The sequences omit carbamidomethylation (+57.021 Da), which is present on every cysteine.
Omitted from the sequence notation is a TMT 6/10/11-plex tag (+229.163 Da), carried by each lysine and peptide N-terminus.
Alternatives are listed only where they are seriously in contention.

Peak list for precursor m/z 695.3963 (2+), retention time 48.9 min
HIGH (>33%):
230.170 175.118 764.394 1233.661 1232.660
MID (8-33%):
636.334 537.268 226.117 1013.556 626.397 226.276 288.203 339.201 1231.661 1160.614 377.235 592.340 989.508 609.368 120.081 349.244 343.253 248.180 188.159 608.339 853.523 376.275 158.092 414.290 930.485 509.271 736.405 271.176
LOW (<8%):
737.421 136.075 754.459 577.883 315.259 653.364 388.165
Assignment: FCVQPQLLR
Posterior probability: 99%
Modified residues: only the fixed ones; Elemental formula: C60[13C]4H105N16[15N]O15S; Mass error: -1.5 ppm; Bonds covered: 7 of 8; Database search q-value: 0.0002; Protein: Protein MON2 homolog (MON2, Q7Z3U7); Location: 362-370; Organism: Homo sapiens; Measured neutral mass: 1388.778 Da; Order not fixed by the main ion series: P5-Q6
Annotated peaks:
175.118  y1
288.203  y2
626.397  y5
754.459  y6
853.523  y7
1013.556  y8
377.235  b1
537.268  b2
636.334  b3
764.394  b4
989.508  b6
158.092  y1-NH3
271.176  y2-NH3
609.368  y5-NH3
737.421  y6-NH3
349.244  a1
509.271  a2
608.339  a3
226.117  internal-QP
339.201  internal-PQL
388.165  internal-CVQ
120.081  imm F
230.170  tag ion

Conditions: Sample source (organism): Homo sapiens. The sample: strain: SaOS-2; material: osteosarcoma cells; tmt mix: MST4 overexpression and empty vector control, three replicates each. Protein digestion was performed with trypsin. Fragmentation: HCD; instrument: Orbitrap Fusion.